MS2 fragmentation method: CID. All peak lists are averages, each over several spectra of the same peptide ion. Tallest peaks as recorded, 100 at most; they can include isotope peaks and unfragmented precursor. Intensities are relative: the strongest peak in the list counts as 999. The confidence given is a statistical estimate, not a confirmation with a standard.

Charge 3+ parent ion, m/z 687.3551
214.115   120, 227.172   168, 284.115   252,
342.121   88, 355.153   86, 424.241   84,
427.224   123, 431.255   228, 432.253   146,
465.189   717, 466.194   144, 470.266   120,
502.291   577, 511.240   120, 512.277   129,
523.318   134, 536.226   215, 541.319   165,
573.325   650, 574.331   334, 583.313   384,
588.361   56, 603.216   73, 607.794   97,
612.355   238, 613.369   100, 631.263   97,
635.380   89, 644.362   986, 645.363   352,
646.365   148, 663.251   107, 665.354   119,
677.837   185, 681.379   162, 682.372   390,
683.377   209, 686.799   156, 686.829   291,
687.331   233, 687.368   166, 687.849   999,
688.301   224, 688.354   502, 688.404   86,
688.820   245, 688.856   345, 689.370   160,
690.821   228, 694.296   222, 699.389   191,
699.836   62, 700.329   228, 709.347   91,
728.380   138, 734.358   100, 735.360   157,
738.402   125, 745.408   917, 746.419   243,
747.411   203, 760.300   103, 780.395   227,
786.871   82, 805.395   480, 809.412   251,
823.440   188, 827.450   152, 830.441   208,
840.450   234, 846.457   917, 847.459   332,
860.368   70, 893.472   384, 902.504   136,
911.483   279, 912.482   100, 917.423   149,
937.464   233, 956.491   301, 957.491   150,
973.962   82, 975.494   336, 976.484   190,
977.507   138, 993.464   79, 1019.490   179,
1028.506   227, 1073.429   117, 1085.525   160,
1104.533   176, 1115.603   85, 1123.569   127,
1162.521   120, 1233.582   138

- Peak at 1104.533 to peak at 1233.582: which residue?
  Observed 129.049, residue mass 129.043, matched to glutamate (E).

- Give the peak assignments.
  y8 = 644.362 | y10 = 846.457 | y9 = 745.408 | y7 = 573.325 | y6 = 502.291 | y8 M+1 = 645.363 | y11 = 975.494 | y7 M+1 = 574.331 | y10 M+1 = 847.459 | b10 = 956.491 | y9 M+1 = 746.419 | b7 = 612.355 | y5 = 431.255 | y9 M+2 = 747.411 | b8 = 699.389 | y11 M+1 = 976.484 | y12 = 1104.533 | b2 = 227.172 | b6 = 541.319 | b8-H2O = 681.379 | b11 = 1085.525 | b9 = 827.450 | b10 M+1 = 957.491 | y20²⁺ = 917.423 | y8 M+2 = 646.365 | y9-NH3 = 728.380 | y13 = 1233.582 | b6-H2O = 523.318 | internal AAA = 214.115 | b7 M+1 = 613.369 | y17-H2O²⁺ = 786.871 | y21²⁺ = 973.962

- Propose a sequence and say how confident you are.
  ILVGSAASQEEETTAAAAAAAK
Confidence: confident, 99%

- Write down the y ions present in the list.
  y5, y6, y7, y8, y9, y10, y11, y12, y13, y20 and y21.

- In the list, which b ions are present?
  b2, b6, b7, b8, b9, b10 and b11.